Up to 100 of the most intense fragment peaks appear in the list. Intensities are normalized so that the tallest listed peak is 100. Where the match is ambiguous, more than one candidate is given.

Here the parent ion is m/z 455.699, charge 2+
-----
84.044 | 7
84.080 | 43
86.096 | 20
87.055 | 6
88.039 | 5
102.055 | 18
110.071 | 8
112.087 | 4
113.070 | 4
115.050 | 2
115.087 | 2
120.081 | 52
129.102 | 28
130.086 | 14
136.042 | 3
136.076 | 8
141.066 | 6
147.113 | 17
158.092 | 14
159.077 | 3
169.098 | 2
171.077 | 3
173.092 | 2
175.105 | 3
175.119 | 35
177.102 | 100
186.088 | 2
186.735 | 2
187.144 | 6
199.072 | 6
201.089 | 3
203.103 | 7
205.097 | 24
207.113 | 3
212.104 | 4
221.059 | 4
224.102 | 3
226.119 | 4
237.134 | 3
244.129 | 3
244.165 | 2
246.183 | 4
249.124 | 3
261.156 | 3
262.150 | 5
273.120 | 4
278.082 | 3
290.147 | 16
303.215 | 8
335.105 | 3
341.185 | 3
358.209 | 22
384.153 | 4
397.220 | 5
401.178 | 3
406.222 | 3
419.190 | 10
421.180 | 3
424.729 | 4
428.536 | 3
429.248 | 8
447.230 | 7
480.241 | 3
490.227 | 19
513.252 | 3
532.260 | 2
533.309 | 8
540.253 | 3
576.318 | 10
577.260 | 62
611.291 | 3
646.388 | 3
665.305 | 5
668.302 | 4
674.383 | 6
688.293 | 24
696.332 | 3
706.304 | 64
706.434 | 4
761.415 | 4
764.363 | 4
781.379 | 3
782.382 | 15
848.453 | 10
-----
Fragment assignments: 175.119 (y1 +R); 290.147 (y2 +D); 419.190 (y3 +E); 490.227 (y4 +A); 577.260 (y5 +S); 706.304 (y6 +E); 205.097 (b2 +GF); 158.092 (y1-NH3); 273.120 (y2-NH3); 401.178 (y3-H2O); 688.293 (y6-H2O); 177.102 (a2); 141.066 (int(SA-H2O)); 159.077 (int(SA)); 173.092 (int(AE-CO)); 201.089 (int(AE)); 84.044 (imm(E-H2O)); 88.039 (imm(D)); 102.055 (imm(E)); 112.087 (imm(R-NH3)); 120.081 (imm(F))
Likeliest peptide: GFESAEDR [secure]
Modified residues: none; Molecular formula: C37H55N11O16; Calculated mass: 909.3828 Da; Share of listed intensity explained: 54%; Bonds covered: 6 of 7; From protein: Rab 5 (TGME49_267810, A0A125YT53); Protein's organism: Toxoplasma gondii; Neutral mass: 909.383 Da; Order taken from the database: G1-F2
Further peaks fit a co-eluting peptide: NATTESDLTEKR/3 at m/z 455.56, with 186.088 (b2); 303.215 (y2); 533.309 (y4); 646.388 (y5); 761.415 (y6); 848.453 (y7)

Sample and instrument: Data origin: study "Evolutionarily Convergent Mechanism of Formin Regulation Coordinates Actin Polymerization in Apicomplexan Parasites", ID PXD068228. Sample from Toxoplasma gondii ME49. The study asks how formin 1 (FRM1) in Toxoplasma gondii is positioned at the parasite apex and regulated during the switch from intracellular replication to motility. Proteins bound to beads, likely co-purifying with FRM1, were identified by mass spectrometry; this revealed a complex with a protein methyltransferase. Conditions of this sample: strain: ME49; extract: in-gel tryptic digest. The proteins underwent trypsin digestion. Recorded on Orbitrap Eclipse.